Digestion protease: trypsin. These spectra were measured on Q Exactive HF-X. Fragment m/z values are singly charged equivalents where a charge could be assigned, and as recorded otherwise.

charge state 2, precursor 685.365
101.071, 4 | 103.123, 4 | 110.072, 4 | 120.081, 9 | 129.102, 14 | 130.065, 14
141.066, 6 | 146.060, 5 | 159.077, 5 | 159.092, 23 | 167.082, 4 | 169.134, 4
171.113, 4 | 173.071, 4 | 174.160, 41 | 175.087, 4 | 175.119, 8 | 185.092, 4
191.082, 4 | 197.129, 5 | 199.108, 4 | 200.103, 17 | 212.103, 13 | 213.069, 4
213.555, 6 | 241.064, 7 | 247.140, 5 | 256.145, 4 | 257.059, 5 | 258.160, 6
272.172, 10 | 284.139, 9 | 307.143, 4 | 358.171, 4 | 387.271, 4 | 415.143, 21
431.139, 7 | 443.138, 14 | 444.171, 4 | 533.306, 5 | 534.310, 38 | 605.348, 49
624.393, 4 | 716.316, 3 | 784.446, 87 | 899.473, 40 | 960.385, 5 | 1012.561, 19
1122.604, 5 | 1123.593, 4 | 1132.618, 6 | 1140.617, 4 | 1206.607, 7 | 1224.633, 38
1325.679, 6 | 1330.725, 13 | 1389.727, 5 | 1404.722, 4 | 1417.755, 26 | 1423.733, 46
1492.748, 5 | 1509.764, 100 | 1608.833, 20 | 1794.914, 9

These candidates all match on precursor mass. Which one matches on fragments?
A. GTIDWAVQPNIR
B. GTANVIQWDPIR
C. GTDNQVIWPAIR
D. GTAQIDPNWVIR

Choice D (GTAQIDPNWVIR).

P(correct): 0.99
Ion assignments: y1 +R 175.119 | y3 +VI 387.271 | y6 +PNW 784.446 | y7 +D 899.473 | y8 +I 1012.561 | y9 +Q 1140.617 | b2 +GT 159.077 | b4 +AQ 358.171 | y9-H2O 1122.604 | y9-NH3 1123.593 | b2-H2O 141.066 | b3-H2O 212.103 | immonium Q 101.071 | immonium W 159.092